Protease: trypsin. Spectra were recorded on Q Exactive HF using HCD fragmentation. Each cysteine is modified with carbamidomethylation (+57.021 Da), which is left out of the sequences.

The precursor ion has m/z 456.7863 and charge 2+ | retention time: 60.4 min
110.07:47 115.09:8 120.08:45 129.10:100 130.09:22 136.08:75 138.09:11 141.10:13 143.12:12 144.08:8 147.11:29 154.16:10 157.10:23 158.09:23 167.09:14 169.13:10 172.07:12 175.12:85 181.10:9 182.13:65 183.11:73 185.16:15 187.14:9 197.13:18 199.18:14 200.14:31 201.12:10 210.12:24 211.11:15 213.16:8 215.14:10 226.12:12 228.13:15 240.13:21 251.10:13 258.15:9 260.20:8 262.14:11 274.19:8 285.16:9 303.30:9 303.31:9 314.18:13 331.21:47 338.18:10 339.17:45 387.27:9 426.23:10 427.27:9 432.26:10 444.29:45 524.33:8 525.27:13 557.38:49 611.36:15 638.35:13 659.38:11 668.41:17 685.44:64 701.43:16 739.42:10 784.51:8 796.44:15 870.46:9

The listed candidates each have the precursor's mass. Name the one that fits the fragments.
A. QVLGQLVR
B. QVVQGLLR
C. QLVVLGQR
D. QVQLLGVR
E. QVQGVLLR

D. b and y ions with a match: 6 for A, 4 for B, 2 for C, 8 for D and 5 for E.

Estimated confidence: secure, 99%
Labelled peaks: y1 175.12, y6 685.44, y5 557.38, y3 331.21, b3-NH3 339.17, y4 444.29, a2 200.14, b2-H2O 210.12, y1-NH3 158.09, y6-NH3 668.41, b2 228.13, b2-NH3 211.11, y3-NH3 314.18, b3-H2O 338.18, y4-NH3 427.27, y7 784.51, y2 274.19